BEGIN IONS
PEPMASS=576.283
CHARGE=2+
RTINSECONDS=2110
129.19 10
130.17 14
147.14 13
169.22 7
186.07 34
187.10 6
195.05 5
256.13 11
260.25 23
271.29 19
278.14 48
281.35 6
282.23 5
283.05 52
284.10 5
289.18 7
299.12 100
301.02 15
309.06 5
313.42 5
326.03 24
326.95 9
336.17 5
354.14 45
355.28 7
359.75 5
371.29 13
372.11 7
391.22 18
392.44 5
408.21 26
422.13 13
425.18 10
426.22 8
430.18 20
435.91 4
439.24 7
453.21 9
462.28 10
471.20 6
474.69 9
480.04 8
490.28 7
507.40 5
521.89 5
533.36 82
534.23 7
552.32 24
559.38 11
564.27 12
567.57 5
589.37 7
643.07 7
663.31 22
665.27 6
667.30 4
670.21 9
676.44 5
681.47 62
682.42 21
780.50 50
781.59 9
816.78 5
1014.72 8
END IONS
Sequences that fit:
1. EGNAVEYEIK [99%]
Modified residues: none
Elemental formula: C50H78N12O19
Calculated mass: 1150.5506 Da
Share of listed intensity explained: 39%
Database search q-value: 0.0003
Precursor neutral mass: 1150.551 Da
Interpreted peaks: 129.19 -> y1-H2O+, 130.17 -> y1-NH3+, 147.14 -> y1+, 169.22 -> b2-H2O+, 187.10 -> b2+, 260.25 -> y2+, 283.05 -> b3-H2O+, 301.02 -> b3+, 354.14 -> b4-H2O+, 371.29 -> y3-H2O+, 453.21 -> b5-H2O+, 471.20 -> b5+, 552.32 -> y4+, 663.31 -> y5-H2O+, 681.47 -> y5+, 682.42 -> y5+ iso1, 780.50 -> y6+, 781.59 -> y6+ iso1

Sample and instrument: This one is from Methylorubrum extorquens PA1. Conditions of this sample: strain: PA1; material: bacterial cells. Enzymatic digestion was performed using trypsin. Mass spectrometer: Orbitrap Fusion. Fragmentation method: HCD. Fragment tolerance: 0.5 m/z.